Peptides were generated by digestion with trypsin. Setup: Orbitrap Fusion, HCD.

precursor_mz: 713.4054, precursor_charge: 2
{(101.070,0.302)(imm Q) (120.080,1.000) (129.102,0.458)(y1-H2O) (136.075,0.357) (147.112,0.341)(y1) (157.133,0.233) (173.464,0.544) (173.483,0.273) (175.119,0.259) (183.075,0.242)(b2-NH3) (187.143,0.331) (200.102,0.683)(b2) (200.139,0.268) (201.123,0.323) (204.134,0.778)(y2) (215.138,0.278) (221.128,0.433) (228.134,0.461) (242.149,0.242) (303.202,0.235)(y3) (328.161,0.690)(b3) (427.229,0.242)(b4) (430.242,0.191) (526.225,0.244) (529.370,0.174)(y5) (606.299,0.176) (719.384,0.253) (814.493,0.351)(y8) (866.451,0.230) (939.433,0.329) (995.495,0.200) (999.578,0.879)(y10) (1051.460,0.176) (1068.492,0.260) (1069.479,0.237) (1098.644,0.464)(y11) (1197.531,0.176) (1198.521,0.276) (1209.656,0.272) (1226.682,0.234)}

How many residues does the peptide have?
14 residues in total.

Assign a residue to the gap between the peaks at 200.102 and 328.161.
The observed gap, 128.059, agrees with the residue mass of glutamine (Q), 128.059.

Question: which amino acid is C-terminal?
Lysine (K)

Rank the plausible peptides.
AQQVGQGLDILVGK, probability 0.99

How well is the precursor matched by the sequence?
The calculated m/z equals 713.4066; accordingly, the error equals -1.7 ppm.

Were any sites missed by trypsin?
Missed cleavages: none.

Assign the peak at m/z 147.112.
Assignment for m/z 147.112: y1, i.e. the last residue (K), charge 1+.

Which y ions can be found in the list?
y1, y2, y3, y5, y8, y10 and y11.